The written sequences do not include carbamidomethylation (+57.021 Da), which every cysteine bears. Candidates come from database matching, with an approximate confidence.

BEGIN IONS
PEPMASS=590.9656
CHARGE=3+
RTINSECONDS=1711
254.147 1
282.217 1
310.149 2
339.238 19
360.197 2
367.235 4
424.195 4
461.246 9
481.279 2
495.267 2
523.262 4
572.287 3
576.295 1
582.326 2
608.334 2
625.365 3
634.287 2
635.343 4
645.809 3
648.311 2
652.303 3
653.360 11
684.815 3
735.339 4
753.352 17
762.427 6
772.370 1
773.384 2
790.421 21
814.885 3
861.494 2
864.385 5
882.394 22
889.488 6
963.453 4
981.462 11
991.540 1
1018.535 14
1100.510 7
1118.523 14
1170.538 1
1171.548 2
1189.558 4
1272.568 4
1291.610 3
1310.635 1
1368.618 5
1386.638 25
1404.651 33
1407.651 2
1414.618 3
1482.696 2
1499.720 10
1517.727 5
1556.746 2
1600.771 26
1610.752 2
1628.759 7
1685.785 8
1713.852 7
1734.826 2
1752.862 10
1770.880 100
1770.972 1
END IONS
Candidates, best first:
* GIT[Dehydrated]INTAHVEYETANR [0.75]
* GITINT[Dehydrated]AHVEYETANR [0.05]
* something unlisted [0.20]
Measured neutral mass: 1769.875 Da
Fragment annotation, taking the likeliest candidate: 360.197: y3 | 461.246: y4 | 753.352: y6 | 882.394: y7 | 981.462: y8 | 1118.523: y9 | 1189.558: y10 | 645.809: y11++ | 1404.651: y12 | 1517.727: y13 | 1600.771: y14 | 1713.852: y15 | 254.147: b3 | 367.235: b4 | 481.279: b5 | 582.326: b6 | 653.360: b7 | 790.421: b8 | 889.488: b9 | 1018.535: b10 | 1310.635: b12 | 735.339: y6-H2O | 864.385: y7-H2O | 963.453: y8-H2O | 1100.510: y9-H2O | 1171.548: y10-H2O | 1386.638: y12-H2O | 1499.720: y13-H2O | 339.238: a4 | 625.365: a7 | 762.427: a8 | 861.494: a9 | 1770.880: precursor | 310.149: int. TAH | 424.195: int. NTAH

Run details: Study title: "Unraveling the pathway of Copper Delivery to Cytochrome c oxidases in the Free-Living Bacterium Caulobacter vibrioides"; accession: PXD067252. The sample originates from Caulobacter vibrioides NA1000. Peptides were generated by digestion with trypsin. Instrument of acquisition: timsTOF Pro.